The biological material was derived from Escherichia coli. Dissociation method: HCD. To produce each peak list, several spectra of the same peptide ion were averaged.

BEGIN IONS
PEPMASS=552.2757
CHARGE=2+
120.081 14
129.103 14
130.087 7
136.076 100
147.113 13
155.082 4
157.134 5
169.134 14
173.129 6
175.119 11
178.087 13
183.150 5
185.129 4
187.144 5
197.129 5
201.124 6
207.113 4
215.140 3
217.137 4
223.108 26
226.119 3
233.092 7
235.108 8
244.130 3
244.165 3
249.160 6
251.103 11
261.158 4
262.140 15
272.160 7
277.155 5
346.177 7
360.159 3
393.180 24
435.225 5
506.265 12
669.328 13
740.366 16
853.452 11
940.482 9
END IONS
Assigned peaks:
ion	m/z
y1 +K	147.113
y2 +D	262.140
y3 +M	393.180
y4 +I	506.265
y5 +Y	669.328
y6 +A	740.366
y7 +L	853.452
y8 +S	940.482
b2 +YS	251.103
b4 +LA	435.225
y1-H2O	129.103
y1-NH3	130.087
y2-H2O	244.130
b2-H2O	233.092
b3-H2O	346.177
a2	223.108
int LA-CO	157.134
int SL-CO	173.129
int LA	185.129
int SL	201.124
int AY-CO	207.113
int AY	235.108
int YI-CO	249.160
int SLA	272.160
int YI	277.155
int IMD	360.159
imm. Y	136.076
First choice: YSLAYIMDK (0.99)
Chemical formula: C51H78N10O15S
Backbone bonds with an ion: 8 of 8
Residues the ladder does not order: none